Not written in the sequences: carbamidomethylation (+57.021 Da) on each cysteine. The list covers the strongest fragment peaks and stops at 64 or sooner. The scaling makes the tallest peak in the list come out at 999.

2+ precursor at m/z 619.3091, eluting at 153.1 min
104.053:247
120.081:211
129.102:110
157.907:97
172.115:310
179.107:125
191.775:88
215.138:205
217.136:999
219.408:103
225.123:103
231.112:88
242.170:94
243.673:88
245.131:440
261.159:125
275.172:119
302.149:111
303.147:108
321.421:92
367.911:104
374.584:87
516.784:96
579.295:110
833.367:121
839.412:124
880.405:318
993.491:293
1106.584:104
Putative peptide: MLLDDVFEQK (0.45); alternatively MILDDVFEQK (0.45)
Mass alone cannot separate the I and L versions.
Fragment matches (best match):
104.05,imm M
120.08,imm F
129.10,y1-H2O
217.14,a2
245.13,b2
275.17,y2
880.41,y7
993.49,y8
1106.58,y9

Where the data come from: The sample comes from Physcomitrium patens. Experimental condition: material: protonema; treatment: low light; mixed genotypes: wild type background (plastid roGFP2 sensor line) and gr1 knockout. The digestion used trypsin. The measurements used Q Exactive as the mass spectrometer and HCD for fragmentation.